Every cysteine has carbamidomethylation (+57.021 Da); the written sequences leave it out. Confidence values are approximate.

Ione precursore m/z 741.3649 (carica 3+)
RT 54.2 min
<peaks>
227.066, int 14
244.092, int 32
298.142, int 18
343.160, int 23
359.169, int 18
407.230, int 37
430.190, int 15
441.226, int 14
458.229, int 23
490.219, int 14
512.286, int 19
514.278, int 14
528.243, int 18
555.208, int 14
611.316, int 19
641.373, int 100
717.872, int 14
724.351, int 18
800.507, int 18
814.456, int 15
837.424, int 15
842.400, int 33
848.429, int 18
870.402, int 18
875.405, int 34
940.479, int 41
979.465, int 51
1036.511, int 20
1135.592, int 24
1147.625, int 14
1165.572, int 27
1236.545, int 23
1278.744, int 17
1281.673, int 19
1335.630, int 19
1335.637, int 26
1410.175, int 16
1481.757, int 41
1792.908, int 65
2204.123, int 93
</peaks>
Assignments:
y(3) +PYK	407.23
y(7)	842.40
y(8) +H	979.47
y(11) +VAW	1335.64
y(12)^2 +V	717.87
y(14)^2 +FN	848.43
y(15) +P	1792.91
b(2) +QD	244.09
b(3) +V	343.16
b(4) +S	430.19
b(2)-17	227.07
b(8)-17	870.40
internal PFN	359.17
Peptide candidates:
- QDVSPFNVVAWHGNYTPYK [near certain]
Theoretical neutral mass: 2221.0593 Da; Mass error: +6.1 ppm; Explained intensity: 34%; Bond coverage: 9 of 18; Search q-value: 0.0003; From protein: Homogentisate 1,2-dioxygenase (Hgd, O09173); Protein positions: 258-276; Taxon: Mus musculus; Stretches of unproven order: Q1-D2, F6-N7, V9-W11, G13-T16, P17-K19

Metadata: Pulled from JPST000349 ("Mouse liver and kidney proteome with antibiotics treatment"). The sample was sourced from Mus musculus. The enzyme used for digestion was trypsin. Data acquired on TripleTOF 5600.